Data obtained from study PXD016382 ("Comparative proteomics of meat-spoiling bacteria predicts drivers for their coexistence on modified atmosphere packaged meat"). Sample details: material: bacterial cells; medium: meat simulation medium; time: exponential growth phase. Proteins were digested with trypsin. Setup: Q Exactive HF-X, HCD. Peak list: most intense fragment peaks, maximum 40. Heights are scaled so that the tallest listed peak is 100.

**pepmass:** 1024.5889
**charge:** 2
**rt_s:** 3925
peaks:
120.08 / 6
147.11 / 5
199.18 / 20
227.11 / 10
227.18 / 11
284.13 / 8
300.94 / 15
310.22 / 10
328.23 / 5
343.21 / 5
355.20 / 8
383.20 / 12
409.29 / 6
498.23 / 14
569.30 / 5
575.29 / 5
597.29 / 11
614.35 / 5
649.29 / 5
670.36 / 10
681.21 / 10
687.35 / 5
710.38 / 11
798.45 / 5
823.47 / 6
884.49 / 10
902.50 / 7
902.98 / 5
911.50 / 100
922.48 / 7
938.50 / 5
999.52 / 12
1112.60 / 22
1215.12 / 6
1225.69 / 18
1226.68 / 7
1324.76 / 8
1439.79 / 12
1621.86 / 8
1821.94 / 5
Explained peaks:
147.11  y1
670.36  y6
884.49  y8
999.52  y9
1112.60  y10
1225.69  y11
1324.76  y12
1439.79  y13
798.45  y15 2+
911.50  y17 2+
227.18  b2
823.47  b8
902.50  y17-H2O 2+
902.98  y17-NH3 2+
199.18  a2
227.11  internal-PE
284.13  internal-PEG
383.20  internal-PEGV
498.23  internal-PEGVD
597.29  internal-PEGVDV
Plausible peptides:
- IIPEGVDVILDTIGHDTLK (prob. 90%)
Calculated mass: 2047.1201 Da
Explained intensity: 69%
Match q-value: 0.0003
Neutral mass: 2047.163 Da
Stretches of unproven order: P3-E4, G5-V6, T12-I13, G14-L18